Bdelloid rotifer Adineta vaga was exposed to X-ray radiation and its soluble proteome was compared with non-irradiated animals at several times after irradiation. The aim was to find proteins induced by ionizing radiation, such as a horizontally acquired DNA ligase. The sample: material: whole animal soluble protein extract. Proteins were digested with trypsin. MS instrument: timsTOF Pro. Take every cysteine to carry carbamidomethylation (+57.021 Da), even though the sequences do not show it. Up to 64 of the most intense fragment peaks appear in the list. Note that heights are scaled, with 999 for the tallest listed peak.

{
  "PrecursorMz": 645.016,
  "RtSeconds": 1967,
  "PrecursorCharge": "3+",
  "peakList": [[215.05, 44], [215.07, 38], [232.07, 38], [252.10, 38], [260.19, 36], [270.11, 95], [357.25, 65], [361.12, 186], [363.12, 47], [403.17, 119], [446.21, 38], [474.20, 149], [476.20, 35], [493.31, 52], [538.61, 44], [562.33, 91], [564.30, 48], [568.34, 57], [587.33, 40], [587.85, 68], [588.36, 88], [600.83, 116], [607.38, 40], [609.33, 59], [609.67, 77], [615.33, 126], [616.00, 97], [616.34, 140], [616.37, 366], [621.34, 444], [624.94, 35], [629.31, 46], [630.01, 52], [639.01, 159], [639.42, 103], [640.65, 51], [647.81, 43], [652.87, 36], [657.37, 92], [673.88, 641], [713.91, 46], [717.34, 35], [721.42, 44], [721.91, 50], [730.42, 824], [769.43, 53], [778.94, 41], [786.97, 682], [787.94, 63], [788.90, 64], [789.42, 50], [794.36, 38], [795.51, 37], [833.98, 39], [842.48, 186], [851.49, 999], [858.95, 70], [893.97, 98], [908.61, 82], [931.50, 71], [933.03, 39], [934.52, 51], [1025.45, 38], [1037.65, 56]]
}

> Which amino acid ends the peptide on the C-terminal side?
Lysine, i.e. K.

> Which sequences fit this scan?
ACELLN(deam)GHEIRPGKPIK
Confidence: secure, 99%
Could also be: -

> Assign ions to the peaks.
260.19 is y2; 357.25 is y3; 639.42 is y6; 795.51 is y7; 908.61 is y8; 1037.65 is y9; 587.85 is y10^2; 616.37 is y11^2; 673.88 is y12^2; 730.42 is y13^2; 786.97 is y14^2; 851.49 is y15^2; 931.50 is y16^2; 621.34 is y16^3; 232.07 is b2; 361.12 is b3; 474.20 is b4; 1025.45 is b9; 647.81 is b11^2; 788.90 is b14^2; 893.97 is b16^2; 721.42 is y13-H2O^2; 721.91 is y13-NH3^2; 842.48 is y15-H2O^2; 446.21 is a4; 639.01 is p-H2O^3; 493.31 is internal-PGKPI; 588.36 is y10^2+i